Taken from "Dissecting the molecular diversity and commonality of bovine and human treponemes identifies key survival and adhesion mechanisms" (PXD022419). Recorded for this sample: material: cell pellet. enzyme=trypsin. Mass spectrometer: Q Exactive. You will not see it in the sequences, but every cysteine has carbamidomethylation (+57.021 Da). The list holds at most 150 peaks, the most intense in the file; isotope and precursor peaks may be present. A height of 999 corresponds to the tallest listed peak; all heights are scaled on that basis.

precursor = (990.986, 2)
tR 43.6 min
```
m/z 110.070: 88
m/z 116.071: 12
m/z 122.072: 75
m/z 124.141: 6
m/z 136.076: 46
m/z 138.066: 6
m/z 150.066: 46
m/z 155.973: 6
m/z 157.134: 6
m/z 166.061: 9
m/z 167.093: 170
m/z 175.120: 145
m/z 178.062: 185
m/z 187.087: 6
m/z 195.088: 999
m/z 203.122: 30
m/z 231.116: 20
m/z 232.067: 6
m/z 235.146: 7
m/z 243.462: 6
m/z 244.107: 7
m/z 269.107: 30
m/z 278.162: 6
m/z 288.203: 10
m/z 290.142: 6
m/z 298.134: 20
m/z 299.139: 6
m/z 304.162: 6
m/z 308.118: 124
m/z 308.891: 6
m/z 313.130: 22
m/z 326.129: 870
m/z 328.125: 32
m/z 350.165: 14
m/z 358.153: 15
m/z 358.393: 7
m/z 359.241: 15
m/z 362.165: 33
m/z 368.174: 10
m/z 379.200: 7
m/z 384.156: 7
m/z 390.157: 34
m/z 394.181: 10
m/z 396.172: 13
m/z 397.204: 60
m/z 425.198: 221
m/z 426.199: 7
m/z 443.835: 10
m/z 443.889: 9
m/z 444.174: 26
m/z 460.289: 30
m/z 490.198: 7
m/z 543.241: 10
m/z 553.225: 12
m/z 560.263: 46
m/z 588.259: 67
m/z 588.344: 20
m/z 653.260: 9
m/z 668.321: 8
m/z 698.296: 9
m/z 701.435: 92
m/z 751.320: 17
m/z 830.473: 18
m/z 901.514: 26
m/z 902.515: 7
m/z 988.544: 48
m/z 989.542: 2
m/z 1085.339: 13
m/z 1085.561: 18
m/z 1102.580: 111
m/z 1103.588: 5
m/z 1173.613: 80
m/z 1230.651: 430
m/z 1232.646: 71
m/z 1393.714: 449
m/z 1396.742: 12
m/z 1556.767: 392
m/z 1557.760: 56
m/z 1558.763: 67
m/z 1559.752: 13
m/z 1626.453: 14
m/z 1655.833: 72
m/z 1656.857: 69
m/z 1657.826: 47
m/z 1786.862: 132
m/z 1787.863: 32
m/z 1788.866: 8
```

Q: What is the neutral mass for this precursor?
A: (m/z − 1.00728) × 2 = 1979.957 Da.

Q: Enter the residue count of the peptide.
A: Its length is 18 residues.

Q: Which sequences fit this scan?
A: GHMVYYGANSAELQTAIR (secure, 99%)

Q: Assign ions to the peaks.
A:
mz,ion
195.088,b2
326.129,b3
1393.714,y13
1230.651,y12
1556.767,y14
425.198,b4
167.093,a2
175.120,y1
1786.862,y16
308.118,b3-H2O
1102.580,y10
701.435,y6
110.070,imm(H)
1173.613,y11
1655.833,y15
588.259,b5
1558.763,y14 2nd isotope
397.204,a4
1557.760,y14 isotope
988.544,y9
136.076,imm(Y)
560.263,a5
1787.863,y16 isotope
203.122,internal MV-CO
460.289,y4
269.107,internal HM
901.514,y8
588.344,y5
231.116,internal MV
298.134,a3
830.473,y7
1085.561,y10-NH3
751.320,b6
359.241,y3
394.181,internal MVY
288.203,y2
368.174,internal HMV
1788.866,y16 2nd isotope
902.515,y8 isotope
384.156,internal YYG
426.199,b4 isotope
299.139,a3 isotope
1103.588,y10 isotope
989.542,y9 isotope

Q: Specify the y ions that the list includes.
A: y1, y2, y3, y4, y5, y6, y7, y8, y9, y10, y11, y12, y13, y14, y15 and y16.

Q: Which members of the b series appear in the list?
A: b2, b3, b4, b5 and b6.